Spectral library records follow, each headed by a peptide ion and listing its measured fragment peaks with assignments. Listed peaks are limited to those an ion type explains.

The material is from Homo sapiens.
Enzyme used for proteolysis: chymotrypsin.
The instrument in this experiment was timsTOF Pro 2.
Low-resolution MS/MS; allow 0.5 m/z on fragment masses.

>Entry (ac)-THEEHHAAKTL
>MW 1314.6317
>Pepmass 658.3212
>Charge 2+
|| m/z || Intensity || assignment ||
|| 281.16 || 133 || b2 ||
|| 361.28 || 289 || y3 ||
|| 407.20 || 129 || b6^2+ ||
|| 410.20 || 243 || b3 ||
|| 503.34 || 183 || y5 ||
|| 542.27 || 835 || b9^2+ ||
|| 586.81 || 352 || y10^2+ ||
|| 592.80 || 999 || b10^2+ ||
|| 649.34 || 462 || parent-H2O^2+ ||
|| 676.29 || 338 || b5 ||
|| 813.33 || 149 || b6 ||
|| 955.40 || 344 || b8 ||
|| 956.40 || 119 || b8 isotope ||
|| 1035.52 || 147 || y9 ||
Posterior probability: 0.99